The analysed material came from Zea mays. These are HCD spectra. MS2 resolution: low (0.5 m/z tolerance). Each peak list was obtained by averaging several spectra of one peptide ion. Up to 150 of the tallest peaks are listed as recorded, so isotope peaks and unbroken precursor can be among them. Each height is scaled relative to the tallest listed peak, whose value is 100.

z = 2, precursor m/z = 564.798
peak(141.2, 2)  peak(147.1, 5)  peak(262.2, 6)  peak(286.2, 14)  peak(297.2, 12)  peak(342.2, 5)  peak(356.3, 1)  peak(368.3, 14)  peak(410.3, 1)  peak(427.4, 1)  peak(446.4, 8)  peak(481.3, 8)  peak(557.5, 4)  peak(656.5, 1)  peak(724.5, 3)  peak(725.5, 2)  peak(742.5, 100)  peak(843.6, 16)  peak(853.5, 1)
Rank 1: GDLTPAQALDK
Probability: 0.99
Mods: none
Chemical formula: C48H81N13O18
Calculated monoisotopic mass: 1127.5823 Da
Intensity explained: 76%
Protein match: Calcium sensing receptor, chloroplastic (B6TVL4)
Position in protein: 212-222
Protein's organism: Zea mays
Fragment annotation: 147.1 -> y1; 262.2 -> y2; 286.2 -> b3; 446.4 -> y4; 557.5 -> y5-NH3; 724.5 -> y7-H2O; 742.5 -> y7; 843.6 -> y8